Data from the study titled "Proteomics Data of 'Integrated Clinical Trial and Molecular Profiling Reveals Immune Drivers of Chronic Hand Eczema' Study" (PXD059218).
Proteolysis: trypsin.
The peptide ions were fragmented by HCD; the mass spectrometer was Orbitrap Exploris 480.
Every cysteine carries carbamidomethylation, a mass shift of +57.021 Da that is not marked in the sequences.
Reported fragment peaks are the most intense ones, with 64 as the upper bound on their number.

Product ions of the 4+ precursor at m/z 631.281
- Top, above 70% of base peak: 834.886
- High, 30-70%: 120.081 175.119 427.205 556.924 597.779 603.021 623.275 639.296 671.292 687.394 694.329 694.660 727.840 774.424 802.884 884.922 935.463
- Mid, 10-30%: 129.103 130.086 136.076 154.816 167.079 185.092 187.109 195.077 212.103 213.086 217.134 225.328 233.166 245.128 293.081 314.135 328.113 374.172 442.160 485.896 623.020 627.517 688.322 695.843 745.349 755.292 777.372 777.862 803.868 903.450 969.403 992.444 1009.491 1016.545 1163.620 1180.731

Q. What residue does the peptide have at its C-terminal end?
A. Arginine, i.e. R.

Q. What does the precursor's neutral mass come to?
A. Subtract 1.00728 from the m/z and multiply the result by 4: 2521.095 Da.

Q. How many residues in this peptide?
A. Residues: 21.

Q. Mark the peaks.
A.
| m/z | ion |
|---|---|
| 175.119 | y1 |
| 427.205 | y3 |
| 597.779 | y9++ |
| 671.292 | y10++ |
| 727.840 | y11++ |
| 777.372 | y12++ |
| 834.886 | y13++ |
| 556.924 | y13+++ |
| 992.444 | y16++ |
| 694.329 | y17+++ |
| 212.103 | b2 |
| 442.160 | b4 |
| 755.292 | b7 |
| 639.296 | y10-CH4SO++ |
| 695.843 | y11-CH4SO++ |
| 802.884 | y13-CH4SO++ |
| 195.077 | b2-NH3 |
| 314.135 | internal PDT |
| 328.113 | internal PDD |
| 694.660 | y17+++ isotope |

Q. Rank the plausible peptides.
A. NPDDPDTVDVIM[Oxidation]HMLDRDHDR (highly likely); or NPDDPDTVDVIMHM[Oxidation]LDRDHDR (less likely)
Same sequence; the site is what is uncertain.

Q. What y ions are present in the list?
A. y1, y3, y9, y10, y11, y12, y13, y16 and y17.

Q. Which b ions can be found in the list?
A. b2, b4 and b7.

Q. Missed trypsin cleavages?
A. 1, namely after R17.